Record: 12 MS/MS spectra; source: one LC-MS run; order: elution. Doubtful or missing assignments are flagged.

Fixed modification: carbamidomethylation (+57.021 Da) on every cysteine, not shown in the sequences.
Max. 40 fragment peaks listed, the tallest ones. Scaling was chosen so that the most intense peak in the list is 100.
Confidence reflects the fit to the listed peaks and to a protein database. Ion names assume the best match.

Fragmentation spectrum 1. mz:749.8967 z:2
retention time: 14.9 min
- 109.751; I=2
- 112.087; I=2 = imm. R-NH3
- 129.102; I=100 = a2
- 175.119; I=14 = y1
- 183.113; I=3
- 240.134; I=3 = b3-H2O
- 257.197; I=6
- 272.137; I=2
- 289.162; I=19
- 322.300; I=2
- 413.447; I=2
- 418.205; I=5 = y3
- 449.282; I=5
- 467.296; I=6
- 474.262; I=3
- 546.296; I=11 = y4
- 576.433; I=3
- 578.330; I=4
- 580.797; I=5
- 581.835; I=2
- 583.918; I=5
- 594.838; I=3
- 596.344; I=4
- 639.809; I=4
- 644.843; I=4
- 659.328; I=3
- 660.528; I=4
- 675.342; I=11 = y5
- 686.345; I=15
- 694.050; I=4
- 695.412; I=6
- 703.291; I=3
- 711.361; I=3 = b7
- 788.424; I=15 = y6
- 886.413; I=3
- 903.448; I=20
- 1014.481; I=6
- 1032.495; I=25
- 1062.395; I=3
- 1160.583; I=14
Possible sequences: {"VGTLENPLEKDQR": "90%"}

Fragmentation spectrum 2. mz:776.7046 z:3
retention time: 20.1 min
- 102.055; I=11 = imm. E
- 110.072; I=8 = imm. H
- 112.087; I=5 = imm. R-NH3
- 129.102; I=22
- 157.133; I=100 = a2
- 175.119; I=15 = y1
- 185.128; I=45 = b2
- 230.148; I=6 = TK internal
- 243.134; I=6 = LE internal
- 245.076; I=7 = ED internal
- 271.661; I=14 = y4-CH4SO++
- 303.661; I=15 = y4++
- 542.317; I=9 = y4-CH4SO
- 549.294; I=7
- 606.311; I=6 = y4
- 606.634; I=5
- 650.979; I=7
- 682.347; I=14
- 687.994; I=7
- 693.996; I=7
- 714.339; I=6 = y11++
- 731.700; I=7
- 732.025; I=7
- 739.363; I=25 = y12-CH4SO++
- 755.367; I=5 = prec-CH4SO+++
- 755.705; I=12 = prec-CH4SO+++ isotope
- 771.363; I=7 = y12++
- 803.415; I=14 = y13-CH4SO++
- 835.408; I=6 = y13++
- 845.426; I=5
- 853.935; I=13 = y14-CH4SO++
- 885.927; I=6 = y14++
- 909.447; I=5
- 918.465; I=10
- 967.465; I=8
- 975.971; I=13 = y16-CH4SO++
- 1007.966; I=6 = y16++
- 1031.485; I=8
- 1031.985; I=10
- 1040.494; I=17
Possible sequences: {"ALEDETKNHEAQIQDM(ox)RQR": "90%"}

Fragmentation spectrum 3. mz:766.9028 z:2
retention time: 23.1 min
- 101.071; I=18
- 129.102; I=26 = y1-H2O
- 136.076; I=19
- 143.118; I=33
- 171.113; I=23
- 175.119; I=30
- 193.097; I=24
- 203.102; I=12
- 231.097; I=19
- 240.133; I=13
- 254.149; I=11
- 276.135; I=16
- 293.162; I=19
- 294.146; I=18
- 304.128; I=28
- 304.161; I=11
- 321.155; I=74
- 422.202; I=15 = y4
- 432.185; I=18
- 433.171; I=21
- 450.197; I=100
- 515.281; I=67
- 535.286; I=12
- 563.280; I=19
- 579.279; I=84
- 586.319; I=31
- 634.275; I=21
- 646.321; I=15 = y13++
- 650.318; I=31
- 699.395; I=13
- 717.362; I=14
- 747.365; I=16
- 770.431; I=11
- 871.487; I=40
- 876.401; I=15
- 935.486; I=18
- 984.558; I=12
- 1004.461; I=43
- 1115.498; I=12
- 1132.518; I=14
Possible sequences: {"KIGEAEAAVIEAM(ox)GK": "55%"}

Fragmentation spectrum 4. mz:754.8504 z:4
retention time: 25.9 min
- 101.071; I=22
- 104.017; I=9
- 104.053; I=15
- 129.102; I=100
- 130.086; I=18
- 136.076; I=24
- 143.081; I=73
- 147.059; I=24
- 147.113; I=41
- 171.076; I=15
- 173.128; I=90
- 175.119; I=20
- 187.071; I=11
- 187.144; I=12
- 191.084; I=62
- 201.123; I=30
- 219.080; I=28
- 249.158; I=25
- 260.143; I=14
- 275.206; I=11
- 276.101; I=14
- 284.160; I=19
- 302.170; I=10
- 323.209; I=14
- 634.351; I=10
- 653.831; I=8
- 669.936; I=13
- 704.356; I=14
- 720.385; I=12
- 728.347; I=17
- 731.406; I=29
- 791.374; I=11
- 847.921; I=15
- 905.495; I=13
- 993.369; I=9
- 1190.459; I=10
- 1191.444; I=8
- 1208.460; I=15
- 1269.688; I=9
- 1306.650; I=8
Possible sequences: none found

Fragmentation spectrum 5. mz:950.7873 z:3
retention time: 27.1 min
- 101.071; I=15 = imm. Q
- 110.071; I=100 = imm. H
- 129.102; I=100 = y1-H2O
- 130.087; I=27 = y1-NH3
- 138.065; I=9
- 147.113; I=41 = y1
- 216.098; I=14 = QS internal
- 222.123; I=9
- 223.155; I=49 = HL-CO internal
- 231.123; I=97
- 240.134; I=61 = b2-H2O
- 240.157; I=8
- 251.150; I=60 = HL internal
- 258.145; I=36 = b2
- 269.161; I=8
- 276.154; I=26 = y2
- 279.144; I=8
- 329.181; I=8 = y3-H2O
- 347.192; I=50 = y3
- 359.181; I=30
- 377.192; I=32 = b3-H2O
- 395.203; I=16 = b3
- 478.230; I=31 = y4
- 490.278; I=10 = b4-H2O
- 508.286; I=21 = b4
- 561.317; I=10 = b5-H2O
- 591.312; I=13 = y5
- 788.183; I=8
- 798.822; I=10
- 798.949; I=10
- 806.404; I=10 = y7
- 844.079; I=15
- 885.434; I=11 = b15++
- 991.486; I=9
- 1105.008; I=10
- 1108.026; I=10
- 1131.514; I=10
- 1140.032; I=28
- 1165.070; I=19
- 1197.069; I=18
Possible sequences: {"EKHLAAENRLTEM(ox)ETM(ox)QSQLMAEK": "90%"}

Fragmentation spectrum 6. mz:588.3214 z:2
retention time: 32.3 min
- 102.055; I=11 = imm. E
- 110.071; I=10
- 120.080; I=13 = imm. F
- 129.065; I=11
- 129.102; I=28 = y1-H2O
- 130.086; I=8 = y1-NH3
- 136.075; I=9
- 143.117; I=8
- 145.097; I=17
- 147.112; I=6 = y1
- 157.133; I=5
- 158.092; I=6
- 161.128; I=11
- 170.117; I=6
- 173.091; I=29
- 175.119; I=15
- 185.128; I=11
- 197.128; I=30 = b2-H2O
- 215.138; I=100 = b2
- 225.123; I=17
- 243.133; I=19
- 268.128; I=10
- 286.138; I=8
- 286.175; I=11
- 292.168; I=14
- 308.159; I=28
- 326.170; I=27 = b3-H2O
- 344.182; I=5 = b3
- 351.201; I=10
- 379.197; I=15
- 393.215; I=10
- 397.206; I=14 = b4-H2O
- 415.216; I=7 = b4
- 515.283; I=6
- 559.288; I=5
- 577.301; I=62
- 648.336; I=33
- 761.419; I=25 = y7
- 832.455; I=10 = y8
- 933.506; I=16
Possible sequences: {"LTEAVPFSSPK": "60%"}

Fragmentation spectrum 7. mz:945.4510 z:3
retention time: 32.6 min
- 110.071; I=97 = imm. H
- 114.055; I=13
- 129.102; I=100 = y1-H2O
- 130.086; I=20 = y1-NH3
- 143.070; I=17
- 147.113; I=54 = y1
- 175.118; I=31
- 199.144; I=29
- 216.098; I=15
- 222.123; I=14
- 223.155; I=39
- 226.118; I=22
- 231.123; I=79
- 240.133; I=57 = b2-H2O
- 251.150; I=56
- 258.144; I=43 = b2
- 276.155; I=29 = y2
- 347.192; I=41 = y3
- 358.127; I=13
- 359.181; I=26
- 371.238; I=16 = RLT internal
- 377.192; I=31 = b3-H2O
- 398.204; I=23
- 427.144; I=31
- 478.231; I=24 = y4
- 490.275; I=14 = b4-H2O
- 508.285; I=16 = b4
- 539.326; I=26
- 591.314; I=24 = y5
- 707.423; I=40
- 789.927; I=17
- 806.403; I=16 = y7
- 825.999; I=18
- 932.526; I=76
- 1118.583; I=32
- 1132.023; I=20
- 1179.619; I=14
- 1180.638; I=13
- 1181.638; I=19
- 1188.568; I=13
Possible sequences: {"EKHLAAENRLTEMETM(ox)QSQLMAEK": "65%", "EKHLAAENRLTEM(ox)ETMQSQLMAEK": "25%"}

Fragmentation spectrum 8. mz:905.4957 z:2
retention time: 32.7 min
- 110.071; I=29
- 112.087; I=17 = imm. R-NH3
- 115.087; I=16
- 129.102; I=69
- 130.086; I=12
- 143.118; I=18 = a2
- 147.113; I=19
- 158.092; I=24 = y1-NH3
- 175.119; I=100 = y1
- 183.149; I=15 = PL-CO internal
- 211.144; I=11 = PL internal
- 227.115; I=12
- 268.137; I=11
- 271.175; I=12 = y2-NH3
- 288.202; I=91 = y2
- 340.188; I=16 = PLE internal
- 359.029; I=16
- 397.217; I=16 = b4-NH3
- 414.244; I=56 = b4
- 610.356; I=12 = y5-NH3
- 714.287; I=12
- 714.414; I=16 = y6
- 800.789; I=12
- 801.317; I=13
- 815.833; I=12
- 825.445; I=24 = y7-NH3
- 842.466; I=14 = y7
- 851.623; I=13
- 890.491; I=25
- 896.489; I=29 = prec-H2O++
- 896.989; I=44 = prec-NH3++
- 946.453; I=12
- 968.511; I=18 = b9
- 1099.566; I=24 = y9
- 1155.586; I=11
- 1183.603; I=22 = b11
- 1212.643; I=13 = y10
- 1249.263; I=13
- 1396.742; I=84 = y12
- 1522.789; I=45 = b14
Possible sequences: {"LGSRPSIQEQSPLELR": "99%"}

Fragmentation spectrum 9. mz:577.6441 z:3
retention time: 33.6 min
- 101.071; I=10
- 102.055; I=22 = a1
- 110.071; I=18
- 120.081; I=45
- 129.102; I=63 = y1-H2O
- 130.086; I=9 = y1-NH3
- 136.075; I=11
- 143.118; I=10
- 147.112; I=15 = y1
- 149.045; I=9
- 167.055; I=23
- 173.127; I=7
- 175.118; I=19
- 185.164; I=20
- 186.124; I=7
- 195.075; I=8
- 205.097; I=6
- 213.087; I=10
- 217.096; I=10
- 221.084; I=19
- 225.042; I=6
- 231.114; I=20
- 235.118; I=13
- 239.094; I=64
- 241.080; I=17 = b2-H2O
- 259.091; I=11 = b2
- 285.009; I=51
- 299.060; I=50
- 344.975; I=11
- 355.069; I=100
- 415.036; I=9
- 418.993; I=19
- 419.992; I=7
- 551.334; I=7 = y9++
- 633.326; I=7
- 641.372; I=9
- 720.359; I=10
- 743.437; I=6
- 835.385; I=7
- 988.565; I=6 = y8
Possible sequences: {"EEEELISLKDRIEK": "90%"}

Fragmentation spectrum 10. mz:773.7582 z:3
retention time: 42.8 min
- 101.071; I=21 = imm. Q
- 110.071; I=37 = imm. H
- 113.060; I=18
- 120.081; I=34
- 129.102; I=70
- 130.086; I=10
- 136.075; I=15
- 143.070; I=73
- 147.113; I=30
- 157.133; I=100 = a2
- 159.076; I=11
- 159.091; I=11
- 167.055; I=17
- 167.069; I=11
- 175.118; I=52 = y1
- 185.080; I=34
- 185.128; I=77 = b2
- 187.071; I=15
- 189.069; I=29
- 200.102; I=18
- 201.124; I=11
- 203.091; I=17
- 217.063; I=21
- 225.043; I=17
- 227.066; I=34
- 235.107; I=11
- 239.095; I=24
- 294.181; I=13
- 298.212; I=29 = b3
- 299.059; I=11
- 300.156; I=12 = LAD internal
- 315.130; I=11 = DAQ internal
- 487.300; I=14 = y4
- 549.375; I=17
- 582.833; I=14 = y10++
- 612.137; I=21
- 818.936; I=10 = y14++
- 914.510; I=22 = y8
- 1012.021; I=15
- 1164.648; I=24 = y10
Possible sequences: {"ALLADAQIMLDHLKNNAPSKR": "90%"}

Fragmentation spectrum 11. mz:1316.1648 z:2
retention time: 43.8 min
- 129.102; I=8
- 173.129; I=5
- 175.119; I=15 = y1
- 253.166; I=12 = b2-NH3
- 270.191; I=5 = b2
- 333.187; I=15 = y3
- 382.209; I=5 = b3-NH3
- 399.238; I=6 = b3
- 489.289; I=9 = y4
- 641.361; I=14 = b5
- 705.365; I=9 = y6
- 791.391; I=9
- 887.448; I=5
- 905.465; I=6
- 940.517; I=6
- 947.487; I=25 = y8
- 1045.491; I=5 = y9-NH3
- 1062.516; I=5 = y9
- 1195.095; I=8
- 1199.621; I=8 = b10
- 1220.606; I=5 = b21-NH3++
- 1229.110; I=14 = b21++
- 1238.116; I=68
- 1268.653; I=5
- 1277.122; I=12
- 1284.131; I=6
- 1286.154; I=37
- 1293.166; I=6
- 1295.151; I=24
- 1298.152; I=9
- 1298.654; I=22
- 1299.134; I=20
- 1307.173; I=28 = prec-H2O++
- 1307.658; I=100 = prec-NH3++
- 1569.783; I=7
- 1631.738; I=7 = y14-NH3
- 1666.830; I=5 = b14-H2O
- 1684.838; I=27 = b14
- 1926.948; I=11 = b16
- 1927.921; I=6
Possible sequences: {"IRELETQISELQEDLESERASR": "90%"}

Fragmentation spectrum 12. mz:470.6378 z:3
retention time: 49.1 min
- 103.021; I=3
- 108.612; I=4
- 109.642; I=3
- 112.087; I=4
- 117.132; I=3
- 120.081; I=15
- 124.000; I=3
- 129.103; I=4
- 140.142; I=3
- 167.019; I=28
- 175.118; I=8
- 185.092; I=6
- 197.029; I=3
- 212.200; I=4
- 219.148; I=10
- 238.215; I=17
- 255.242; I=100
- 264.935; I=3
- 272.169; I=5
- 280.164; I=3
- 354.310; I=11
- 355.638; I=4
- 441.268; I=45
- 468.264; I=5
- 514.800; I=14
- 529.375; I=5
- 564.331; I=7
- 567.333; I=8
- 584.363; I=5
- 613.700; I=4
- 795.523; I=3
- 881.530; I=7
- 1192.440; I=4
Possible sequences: unassigned

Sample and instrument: Organism of origin: Mus musculus. The protease here was trypsin. The measurements used Q Exactive HF as the mass spectrometer and HCD for fragmentation.